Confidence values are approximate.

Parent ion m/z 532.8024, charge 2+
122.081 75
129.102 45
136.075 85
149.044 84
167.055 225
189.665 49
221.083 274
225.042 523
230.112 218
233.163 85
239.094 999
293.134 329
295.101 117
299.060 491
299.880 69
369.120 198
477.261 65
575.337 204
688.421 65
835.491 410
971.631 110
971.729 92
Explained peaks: 575.337 is y5; 688.421 is y6; 835.491 is y7; 230.112 is b2; 129.102 is y1-H2O
Putative peptide: TQFILDVTK (90%)
PTMs: none
Formula: C49H81N11O15
Calculated mass: 1063.5914 Da
Bonds covered: 3 of 8
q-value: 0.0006
Species: Spironucleus salmonicida
Precursor neutral mass: 1063.590 Da
Stretches of unproven order: T1-Q2, L5-K9

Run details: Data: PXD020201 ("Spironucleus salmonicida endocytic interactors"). Sampled organism(s): Spironucleus salmonicida. Recorded for this sample: extract: native anti-HA co-immunoprecipitation eluate. Digest: trypsin. The spectra were recorded on Orbitrap Fusion Lumos.